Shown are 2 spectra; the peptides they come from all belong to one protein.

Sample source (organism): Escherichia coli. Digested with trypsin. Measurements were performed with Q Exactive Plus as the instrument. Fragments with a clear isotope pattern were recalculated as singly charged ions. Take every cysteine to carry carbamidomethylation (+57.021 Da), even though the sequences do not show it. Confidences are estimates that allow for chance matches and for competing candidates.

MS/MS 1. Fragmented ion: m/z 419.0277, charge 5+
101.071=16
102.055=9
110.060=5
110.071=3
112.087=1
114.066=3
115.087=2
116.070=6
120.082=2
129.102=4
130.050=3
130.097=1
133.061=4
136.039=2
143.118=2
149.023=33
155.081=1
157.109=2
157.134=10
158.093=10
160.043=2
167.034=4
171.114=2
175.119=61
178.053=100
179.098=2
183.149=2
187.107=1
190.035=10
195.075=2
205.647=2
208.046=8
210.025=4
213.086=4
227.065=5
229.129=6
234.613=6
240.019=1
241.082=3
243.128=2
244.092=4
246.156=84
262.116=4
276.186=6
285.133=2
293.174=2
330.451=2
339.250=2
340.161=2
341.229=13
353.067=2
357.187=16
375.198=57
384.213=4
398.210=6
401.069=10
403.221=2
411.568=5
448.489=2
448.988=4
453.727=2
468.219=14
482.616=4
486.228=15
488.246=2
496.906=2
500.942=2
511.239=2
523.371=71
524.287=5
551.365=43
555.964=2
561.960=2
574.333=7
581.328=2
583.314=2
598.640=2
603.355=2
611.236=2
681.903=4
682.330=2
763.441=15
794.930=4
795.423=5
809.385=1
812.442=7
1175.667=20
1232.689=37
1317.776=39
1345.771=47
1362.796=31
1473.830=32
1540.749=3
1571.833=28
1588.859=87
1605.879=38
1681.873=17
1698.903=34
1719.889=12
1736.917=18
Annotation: {"175.119": "y1", "246.156": "y2", "375.198": "y3", "1540.749": "y13", "341.229": "b3", "551.365": "b5", "276.186": "b5(2+)", "763.441": "b7", "1175.667": "b10", "1232.689": "b11", "411.568": "b11(3+)", "1345.771": "b12", "1473.830": "b13", "1588.859": "b14", "794.930": "b14(2+)", "157.109": "y1-H2O", "158.093": "y1-NH3", "229.129": "y2-NH3", "357.187": "y3-H2O", "179.098": "y3-H2O(2+)", "486.228": "y4-NH3", "243.128": "y4-H2O(2+)", "1571.833": "b14-NH3", "1698.903": "b15-H2O", "157.134": "a2", "523.371": "a5", "1317.776": "a12", "143.118": "internal GL-CO", "171.114": "internal GL", "213.086": "internal PD", "244.092": "internal QD", "285.133": "internal FH", "488.246": "internal PDKF", "682.330": "internal PDKFHG", "101.071": "Imm-Q", "102.055": "Imm-E", "110.071": "Imm-H", "112.087": "Imm-R-NH3", "120.082": "Imm-F"}
Match: ALRPLPDKFHGLQDQEAR - 99%

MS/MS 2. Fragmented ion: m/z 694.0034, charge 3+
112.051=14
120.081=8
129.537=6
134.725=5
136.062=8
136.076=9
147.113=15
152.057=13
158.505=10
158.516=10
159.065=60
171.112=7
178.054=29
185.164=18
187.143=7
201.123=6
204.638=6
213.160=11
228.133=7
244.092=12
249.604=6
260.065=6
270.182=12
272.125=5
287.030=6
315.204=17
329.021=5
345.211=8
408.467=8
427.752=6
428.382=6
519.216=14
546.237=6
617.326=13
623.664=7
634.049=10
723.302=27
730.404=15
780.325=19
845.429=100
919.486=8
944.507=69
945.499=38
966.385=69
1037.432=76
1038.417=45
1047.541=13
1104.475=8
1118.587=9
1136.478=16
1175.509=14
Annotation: {"147.113": "y1", "617.326": "y5", "730.404": "y6", "845.429": "y7", "944.507": "y8", "723.302": "b6", "780.325": "b7", "966.385": "b9", "1037.432": "b10", "519.216": "b10(2+)", "1136.478": "b11", "171.112": "internal AV", "228.133": "internal LN", "244.092": "internal NE", "270.182": "internal AVV"}
Match: [+42.0106]-SEQHAQGADAVVDLNNELK - 99%

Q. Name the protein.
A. Lysine--tRNA ligase (lysS, Q8XD57).

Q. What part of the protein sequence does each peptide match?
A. SEQHAQGADAVVDLNNELK (2-20), ALRPLPDKFHGLQDQEAR (149-166).

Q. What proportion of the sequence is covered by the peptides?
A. A total of 37 of 505 residues (7%).